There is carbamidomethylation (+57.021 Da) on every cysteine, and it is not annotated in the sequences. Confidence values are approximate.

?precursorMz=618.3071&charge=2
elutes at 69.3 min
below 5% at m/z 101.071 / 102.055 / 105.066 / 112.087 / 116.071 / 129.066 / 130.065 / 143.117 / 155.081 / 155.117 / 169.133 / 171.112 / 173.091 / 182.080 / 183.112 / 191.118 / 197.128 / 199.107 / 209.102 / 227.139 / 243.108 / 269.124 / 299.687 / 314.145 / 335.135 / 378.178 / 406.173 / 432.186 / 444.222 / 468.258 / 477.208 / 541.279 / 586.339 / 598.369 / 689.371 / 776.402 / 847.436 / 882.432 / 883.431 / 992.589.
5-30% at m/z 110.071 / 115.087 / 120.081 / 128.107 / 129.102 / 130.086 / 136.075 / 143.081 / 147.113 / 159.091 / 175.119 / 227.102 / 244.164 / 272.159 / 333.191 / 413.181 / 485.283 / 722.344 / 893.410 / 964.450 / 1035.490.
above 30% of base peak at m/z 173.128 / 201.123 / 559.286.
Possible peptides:
  SIAAGNYPEWK: firm, 99%
Mods: none; Elemental formula: C57H82N14O17; Calculated mass: 1234.5982 Da; Precursor error: +1.1 ppm; Cleavages seen: 7 of 10; Order taken from the database: S1-I2, G5-N6, P8-E9
Identified fragments: internal AG-CO = 101.071, imm. E = 102.055, internal AA-CO = 115.087, internal AG = 129.066, y1-H2O = 129.102, y1-NH3 = 130.086, imm. Y = 136.075, internal AA = 143.081, y1 = 147.113, imm. W = 159.091, a2 = 173.128, b2-H2O = 183.112, internal PE-CO = 199.107, b2 = 201.123, internal PE = 227.102, internal AGN = 243.108, a3 = 244.164, b3 = 272.159, internal AAGN = 314.145, y2 = 333.191, internal GNY = 335.135, internal AGNY = 406.173, internal PEW = 413.181, internal GNYP = 432.186, y3-H2O = 444.222, y4-H2O = 541.279, y4 = 559.286, y5 = 722.344, y7 = 893.410, y8 = 964.450, y9 = 1035.490

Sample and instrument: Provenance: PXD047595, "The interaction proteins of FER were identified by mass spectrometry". Organism of origin: Arabidopsis thaliana. Proteins were cut into peptides with trypsin. For these measurements the instrument was Q Exactive Plus and fragmentation was done by HCD.